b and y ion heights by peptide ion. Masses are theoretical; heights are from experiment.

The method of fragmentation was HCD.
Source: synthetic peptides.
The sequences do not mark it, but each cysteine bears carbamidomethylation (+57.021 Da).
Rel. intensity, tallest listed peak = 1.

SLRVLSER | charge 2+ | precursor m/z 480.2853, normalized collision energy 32
175.119[1.000](y1+) 201.123[0.080](b2+)
304.162[0.040](y2+) 391.194[0.110](y3+)
456.293[0.140](b4+) 504.278[0.090](y4+)
569.377[0.260](b5+) 656.409[0.180](b6+)
785.452[0.370](b7+)

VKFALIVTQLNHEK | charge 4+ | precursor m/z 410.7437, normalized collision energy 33
147.113[0.260](y1+) 228.171[0.130](b2+)
264.132[0.030](y4++) 276.155[0.150](y2+)
384.704[0.150](y6++) 413.214[0.490](y3+)
435.227[0.950](y7++) 446.276[0.280](b4+)
484.762[0.310](y8++) 527.257[0.540](y4+)
559.360[0.650](b5+) 640.341[1.000](y5+)
672.444[0.230](b6+) 768.400[0.430](y6+)
869.448[0.660](y7+) 968.516[0.100](y8+)

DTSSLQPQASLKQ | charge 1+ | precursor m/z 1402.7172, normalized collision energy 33
147.076[0.010](y1+) 217.082[0.040](b2+)
275.171[0.130](y2+) 388.255[0.050](y3+)
391.146[0.080](b4+) 475.287[0.080](y4+)
504.230[0.110](b5+) 546.325[0.140](y5+)
632.289[0.130](b6+) 674.383[0.020](y6+)
729.341[0.020](b7+) 771.436[1.000](y7+)
857.400[0.030](b8+) 899.495[0.030](y8+)
928.437[0.070](b9+) 1012.579[0.020](y9+)
1015.469[0.030](b10+) 1099.611[0.020](y10+)
1128.553[0.010](b11+) 1186.643[0.020](y11+)
1287.690[0.030](y12+)

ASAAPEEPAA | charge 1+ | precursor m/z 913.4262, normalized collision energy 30
161.092[0.230](y2+) 230.114[0.170](b3+)
258.145[1.000](y3+) 301.151[0.260](b4+)
387.187[0.200](y4+) 398.203[0.050](b5+)
527.246[0.120](b6+) 613.283[0.990](y6+)
656.289[0.320](b7+) 684.320[0.150](y7+)

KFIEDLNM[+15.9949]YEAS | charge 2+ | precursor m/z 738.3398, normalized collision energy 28
106.050[0.150](y1+) 177.087[0.420](y2+)
276.171[0.070](b2+) 306.130[0.060](y3+)
389.255[0.180](b3+) 430.729[0.130](b7++)
469.193[0.030](y4+) 504.247[1.000](b8++)
518.297[0.170](b4+) 585.779[0.080](b9++)
616.228[0.040](y5+) 633.324[0.210](b5+)
650.300[0.110](b10++) 685.818[0.030](b11++)
746.408[0.250](b6+) 860.451[0.400](b7+)
1007.487[0.820](b8+) 1170.550[0.340](b9+)
1299.593[0.240](b10+)

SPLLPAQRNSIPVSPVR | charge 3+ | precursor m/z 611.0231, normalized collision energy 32
175.119[0.020](y1+) 185.092[0.070](b2+)
298.176[0.230](b3+) 327.700[0.040](y6++)
411.260[0.070](b4+) 458.272[0.030](y4+)
532.796[0.020](b10++) 557.341[0.010](y5+)
654.393[0.160](y6+) 662.378[0.020](y12++)
710.905[1.000](y13++) 767.447[0.190](y14++)
823.989[0.110](y15++)

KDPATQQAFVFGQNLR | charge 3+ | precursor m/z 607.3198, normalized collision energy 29
175.119[0.090](y1+) 244.129[0.040](b2+)
288.203[0.020](y2+) 321.166[0.040](b6++)
367.701[0.080](y6++) 385.196[0.120](b7++)
402.246[0.060](y3+) 412.219[0.060](b4+)
417.235[0.020](y7++) 420.714[0.190](b8++)
494.248[0.060](b9++) 513.267[0.080](b5+)
530.305[0.100](y4+) 543.783[0.040](b10++)
587.326[0.650](y5+) 641.325[0.090](b6+)
734.394[1.000](y6+) 769.384[0.120](b7+)
823.420[0.060](b15++) 833.463[0.380](y7+)
840.421[0.310](b8+) 980.531[0.240](y8+)
987.489[0.290](b9+) 1051.568[0.070](y9+)
1086.558[0.130](b10+)

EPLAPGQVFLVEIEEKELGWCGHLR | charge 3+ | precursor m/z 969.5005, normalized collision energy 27
175.119[0.026](y1+) 227.103[0.026](b2+)
340.187[0.026](b3+) 411.224[0.092](b4+)
642.314[0.013](y5+) 813.906[0.013](y13++)
828.393[0.026](y6+) 878.428[0.026](y14++)
885.415[0.066](y7+) 927.962[0.039](y15++)
984.504[0.039](y16++) 998.499[0.039](y8+)
1058.038[0.118](y17++) 1107.572[0.079](y18++)
1127.542[0.039](y9+) 1171.602[0.053](y19++)
1200.112[0.079](y20++) 1248.639[1.000](y21++)
1255.636[0.026](y10+) 1284.157[0.092](y22++)
1340.699[0.026](y23++) 1384.679[0.013](y11+)
1513.722[0.013](y12+) 1626.806[0.013](y13+)

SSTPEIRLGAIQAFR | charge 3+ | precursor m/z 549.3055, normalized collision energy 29
175.071[0.030](b2+) 175.119[0.020](y1+)
393.224[0.030](y3+) 516.309[0.020](y9++)
521.283[0.050](y4+) 572.851[0.130](y10++)
634.367[0.010](y5+) 637.372[0.120](y11++)
685.899[1.000](y12++) 736.423[0.150](y13++)
762.426[0.010](y7+) 779.939[0.020](y14++)

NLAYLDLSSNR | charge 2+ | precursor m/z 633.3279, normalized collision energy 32
175.119[0.090](y1+) 228.134[0.930](b2+)
289.162[0.010](y2+) 299.171[0.600](b3+)
376.194[0.080](y3+) 462.235[0.070](b4+)
463.226[0.230](y4+) 575.319[0.020](b5+)
576.310[0.450](y5+) 691.337[0.530](y6+)
804.421[0.630](y7+) 967.484[0.910](y8+)
1038.521[1.000](y9+) 1151.605[0.010](y10+)

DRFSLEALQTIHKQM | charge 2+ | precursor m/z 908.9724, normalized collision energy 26
406.212[0.211](y3+) 543.271[0.263](y4+)
706.370[0.105](b12++) 748.362[0.053](b6+)
770.418[1.000](b13++) 834.447[0.631](b14++)
851.459[0.263](y14++) 1274.674[0.158](b11+)
1411.733[0.053](b12+)